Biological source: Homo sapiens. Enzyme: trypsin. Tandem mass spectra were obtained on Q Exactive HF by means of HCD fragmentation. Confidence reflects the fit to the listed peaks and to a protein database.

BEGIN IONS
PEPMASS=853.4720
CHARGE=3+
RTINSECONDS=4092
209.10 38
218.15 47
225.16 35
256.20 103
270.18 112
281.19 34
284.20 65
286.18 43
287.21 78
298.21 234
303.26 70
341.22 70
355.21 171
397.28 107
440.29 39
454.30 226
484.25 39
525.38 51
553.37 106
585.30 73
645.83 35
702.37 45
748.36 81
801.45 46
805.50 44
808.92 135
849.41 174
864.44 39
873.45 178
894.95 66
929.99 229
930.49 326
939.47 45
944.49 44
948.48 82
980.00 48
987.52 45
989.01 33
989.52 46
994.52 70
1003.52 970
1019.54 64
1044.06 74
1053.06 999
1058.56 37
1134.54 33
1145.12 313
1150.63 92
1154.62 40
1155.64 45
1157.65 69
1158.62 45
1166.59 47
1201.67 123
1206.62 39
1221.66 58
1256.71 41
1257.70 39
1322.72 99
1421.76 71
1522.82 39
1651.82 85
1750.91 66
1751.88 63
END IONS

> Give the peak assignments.
218.15 y2 +AK, 355.21 y3 +H, 484.25 y4 +E, 585.30 y5 +T, 748.36 y6 +Y, 849.41 y7 +T, 948.48 y8 +V, 1134.54 y10 +DA, 645.83 y11++ +R, 702.37 y12++ +I, 808.92 y14++ +NV, 873.45 y15++ +E, 929.99 y16++ +L, 1003.52 y17++ +F, 1053.06 y18++ +V, 1145.12 y19++ +K[Propionyl], 1201.67 y20++ +L, 801.45 y20+++, 270.18 b3 +GVL, 454.30 b4 +K[Propionyl], 553.37 b5 +V, 864.44 y15-H2O++, 994.52 y17-H2O++, 1044.06 y18-H2O++, 525.38 a5, 209.10 internal HA, 256.20 internal K[Propionyl]V-CO, 284.20 internal K[Propionyl]V, 298.21 internal LK[Propionyl], 397.28 internal VLK[Propionyl], 930.49 y16++ isotope

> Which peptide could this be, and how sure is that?
GVLK[Propionyl]VFLENVIRDAVTYTEHAK
Confidence in the match: 90%